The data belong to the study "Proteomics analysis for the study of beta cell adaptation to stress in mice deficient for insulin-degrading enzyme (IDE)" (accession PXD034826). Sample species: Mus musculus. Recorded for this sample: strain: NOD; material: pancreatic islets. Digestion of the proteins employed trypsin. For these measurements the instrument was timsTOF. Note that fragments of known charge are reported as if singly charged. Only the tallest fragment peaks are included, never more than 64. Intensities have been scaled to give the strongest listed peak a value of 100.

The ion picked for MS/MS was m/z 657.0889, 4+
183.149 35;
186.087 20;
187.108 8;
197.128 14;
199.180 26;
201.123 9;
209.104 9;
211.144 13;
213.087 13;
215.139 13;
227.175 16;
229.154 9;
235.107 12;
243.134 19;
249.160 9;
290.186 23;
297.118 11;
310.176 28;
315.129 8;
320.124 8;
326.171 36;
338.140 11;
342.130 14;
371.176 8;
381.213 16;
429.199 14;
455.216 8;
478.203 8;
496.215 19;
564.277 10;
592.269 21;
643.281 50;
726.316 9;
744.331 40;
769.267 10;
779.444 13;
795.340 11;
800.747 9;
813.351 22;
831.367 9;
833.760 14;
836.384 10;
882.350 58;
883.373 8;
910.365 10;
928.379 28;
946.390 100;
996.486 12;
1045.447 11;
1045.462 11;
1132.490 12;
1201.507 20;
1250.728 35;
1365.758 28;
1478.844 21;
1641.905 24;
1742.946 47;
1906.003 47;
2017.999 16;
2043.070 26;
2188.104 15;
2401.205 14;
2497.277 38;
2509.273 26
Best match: (cam)-APDELHYTYLDTFGRPVIVAYK
P(correct): 0.45
Alternatives: APDELH(cam)YTYLDTFGRPVIVAYK, probability 0.15; APD(cam)ELHYTYLDTFGRPVIVAYK, probability 0.10; APDE(cam)LHYTYLDTFGRPVIVAYK, probability 0.05; another sequence or form, probability 0.25
Positional isomers that this scan does not fully resolve.
Interpreted peaks, taking the likeliest candidate:
310.176: y2
342.130: int. PDE
381.213: y3
455.216: int. PDEL
592.269: int. PDELH
800.747: y20+++
1250.728: y11
1365.758: y12
1478.844: y13
1641.905: y14
1742.946: y15
1906.003: y16
2043.070: y17
2497.277: y21